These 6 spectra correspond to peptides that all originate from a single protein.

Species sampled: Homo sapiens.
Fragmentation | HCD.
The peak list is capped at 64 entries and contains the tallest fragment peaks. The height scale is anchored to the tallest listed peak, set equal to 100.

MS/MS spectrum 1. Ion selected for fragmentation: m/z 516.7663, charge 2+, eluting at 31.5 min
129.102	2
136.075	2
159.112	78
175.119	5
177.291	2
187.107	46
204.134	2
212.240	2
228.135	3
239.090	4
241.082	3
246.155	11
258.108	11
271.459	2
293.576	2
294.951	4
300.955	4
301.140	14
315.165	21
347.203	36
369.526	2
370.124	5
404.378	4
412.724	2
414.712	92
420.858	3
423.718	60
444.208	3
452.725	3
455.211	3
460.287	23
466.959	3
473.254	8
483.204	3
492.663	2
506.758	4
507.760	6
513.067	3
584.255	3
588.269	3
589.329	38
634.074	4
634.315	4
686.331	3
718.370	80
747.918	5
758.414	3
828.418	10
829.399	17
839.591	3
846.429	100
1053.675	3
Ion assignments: 175.119 y1, 246.155 y2, 347.203 y3, 460.287 y4, 589.329 y5, 718.370 y6, 846.429 y7, 423.718 y7++, 473.254 y8++, 187.107 b2, 315.165 b3, 444.208 b4, 686.331 b6, 828.418 y7-H2O, 829.399 y7-NH3, 414.712 y7-H2O++, 159.112 a2, 507.760 p-H2O++, 228.135 internal-VQ, 258.108 internal-QE
Assignment: SVQEEITAR
Probability: 99%

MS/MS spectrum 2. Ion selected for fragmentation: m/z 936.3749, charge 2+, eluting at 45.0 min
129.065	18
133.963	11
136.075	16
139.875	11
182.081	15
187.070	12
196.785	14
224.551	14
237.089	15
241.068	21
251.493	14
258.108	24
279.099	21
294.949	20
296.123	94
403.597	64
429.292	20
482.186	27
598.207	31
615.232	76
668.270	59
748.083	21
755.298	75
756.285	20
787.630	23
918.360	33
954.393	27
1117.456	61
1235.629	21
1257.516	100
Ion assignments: 182.081 y1, 296.123 y2, 482.186 y4, 668.270 y5, 755.298 y6, 918.360 y7, 1257.516 y10, 129.065 b2, 258.108 b3, 615.232 b6, 954.393 b9, 1117.456 b10, 279.099 y2-NH3, 598.207 b6-NH3, 187.070 internal-GE, 136.075 imm. Y
Assignment: GAEQDNPNQYSWGENY
Probability: 99%

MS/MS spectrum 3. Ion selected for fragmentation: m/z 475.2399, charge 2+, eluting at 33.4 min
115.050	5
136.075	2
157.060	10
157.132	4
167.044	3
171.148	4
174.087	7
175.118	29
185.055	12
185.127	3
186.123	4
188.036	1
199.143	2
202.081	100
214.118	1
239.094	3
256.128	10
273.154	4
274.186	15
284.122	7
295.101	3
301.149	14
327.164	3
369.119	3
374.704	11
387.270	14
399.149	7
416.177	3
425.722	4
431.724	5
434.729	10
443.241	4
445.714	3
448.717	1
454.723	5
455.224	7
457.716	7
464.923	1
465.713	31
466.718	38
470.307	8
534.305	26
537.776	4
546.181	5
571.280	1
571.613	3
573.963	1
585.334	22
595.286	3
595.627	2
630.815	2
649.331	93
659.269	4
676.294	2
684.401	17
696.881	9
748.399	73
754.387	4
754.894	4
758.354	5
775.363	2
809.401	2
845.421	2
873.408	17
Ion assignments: 175.118 y1, 274.186 y2, 387.270 y3, 534.305 y4, 649.331 y5, 748.399 y6, 374.704 y6++, 431.724 y7++, 202.081 b2, 301.149 b3, 416.177 b4, 676.294 b6, 775.363 b7, 470.307 y4-CH4SO, 585.334 y5-CH4SO, 684.401 y6-CH4SO, 845.421 y7-NH3, 185.055 b2-NH3, 284.122 b3-NH3, 399.149 b4-NH3, 546.181 b5-NH3, 659.269 b6-NH3, 174.087 a2, 273.154 a3, 443.241 p-CH4SO++, 186.123 internal-NV-CO, 214.118 internal-NV
Assignment: SNVDM[+15.9949]LVR
Probability: 99%

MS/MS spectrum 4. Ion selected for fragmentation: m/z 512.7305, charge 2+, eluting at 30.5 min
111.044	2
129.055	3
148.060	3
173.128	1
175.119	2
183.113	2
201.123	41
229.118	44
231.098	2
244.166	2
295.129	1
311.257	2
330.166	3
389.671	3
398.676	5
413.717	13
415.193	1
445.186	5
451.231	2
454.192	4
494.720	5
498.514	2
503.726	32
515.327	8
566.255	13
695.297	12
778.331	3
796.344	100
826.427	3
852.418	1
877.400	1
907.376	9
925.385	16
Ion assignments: 148.060 y1, 295.129 y2, 451.231 y3, 566.255 y4, 695.297 y5, 796.344 y6, 398.676 y6++, 925.385 y7, 229.118 b2, 330.166 b3, 877.400 b7, 778.331 y6-H2O, 389.671 y6-H2O++, 907.376 y7-H2O, 454.192 y7-H2O++, 201.123 a2, 503.726 p-H2O++, 231.098 internal-ET
Assignment: VETEDRFE
Probability: 99%

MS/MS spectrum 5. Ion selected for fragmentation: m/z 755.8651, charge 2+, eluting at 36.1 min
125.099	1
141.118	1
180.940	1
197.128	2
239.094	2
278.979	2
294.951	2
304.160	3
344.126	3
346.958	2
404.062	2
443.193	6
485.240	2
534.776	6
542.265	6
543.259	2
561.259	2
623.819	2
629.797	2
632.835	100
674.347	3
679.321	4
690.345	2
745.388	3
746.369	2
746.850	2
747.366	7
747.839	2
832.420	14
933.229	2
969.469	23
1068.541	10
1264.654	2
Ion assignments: 304.160 y2, 561.259 y4, 674.347 y5, 745.388 y6, 832.420 y7, 969.469 y8, 485.240 y8++, 1068.541 y9, 534.776 y9++, 1264.654 y11, 632.835 y11++, 690.345 y12++, 344.126 b3, 443.193 b4, 542.265 b5, 679.321 b6, 543.259 y4-H2O, 623.819 y11-H2O++, 746.850 p-H2O++, 747.366 p-NH3++, 197.128 internal-PV
Assignment: MDPVVHSALQEER
Probability: 99%

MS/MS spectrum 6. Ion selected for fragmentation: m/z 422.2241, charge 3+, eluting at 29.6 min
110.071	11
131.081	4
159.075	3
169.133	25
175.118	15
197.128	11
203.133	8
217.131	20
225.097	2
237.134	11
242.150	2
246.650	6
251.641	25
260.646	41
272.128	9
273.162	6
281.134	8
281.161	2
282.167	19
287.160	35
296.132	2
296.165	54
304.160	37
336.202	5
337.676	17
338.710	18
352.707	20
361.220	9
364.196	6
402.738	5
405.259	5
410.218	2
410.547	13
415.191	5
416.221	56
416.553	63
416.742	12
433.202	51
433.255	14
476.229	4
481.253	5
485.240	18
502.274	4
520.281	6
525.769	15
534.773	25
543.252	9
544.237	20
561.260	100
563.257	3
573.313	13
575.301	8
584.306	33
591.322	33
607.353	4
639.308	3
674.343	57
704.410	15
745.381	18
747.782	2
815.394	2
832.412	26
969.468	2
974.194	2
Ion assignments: 175.118 y1, 304.160 y2, 433.202 y3, 561.260 y4, 281.134 y4++, 674.343 y5, 337.676 y5++, 745.381 y6, 832.412 y7, 969.468 y8, 485.240 y8++, 534.773 y9++, 584.306 y10++, 197.128 b2, 433.255 b4, 217.131 b4++, 520.281 b5, 260.646 b5++, 591.322 b6, 296.165 b6++, 704.410 b7, 352.707 b7++, 481.253 b9++, 415.191 y3-H2O, 543.252 y4-H2O, 544.237 y4-NH3, 272.128 y4-H2O++, 476.229 y8-H2O++, 525.769 y9-H2O++, 575.301 y10-H2O++, 502.274 b5-H2O, 251.641 b5-H2O++, 573.313 b6-H2O, 287.160 b6-H2O++, 169.133 a2, 405.259 a4, 416.221 p-H2O+++, 416.553 p-NH3+++, 131.081 internal-SA-CO, 159.075 internal-SA, 225.097 internal-HS, 237.134 internal-VH, 242.150 internal-LQ, 296.132 internal-HSA, 336.202 internal-VVH, 110.071 imm. H
Assignment: PVVHSALQEER
Probability: 99%

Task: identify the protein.
4'-phosphopantetheine phosphatase (PANK4, Q9NVE7).

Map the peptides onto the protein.
SVQEEITAR (82-90), VETEDRFE (203-210), SNVDMLVR (248-255), GAEQDNPNQYSWGENY (368-383), MDPVVHSALQEER (675-687), PVVHSALQEER (677-687).

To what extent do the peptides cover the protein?
Coverage = 54/773 residues = 7%.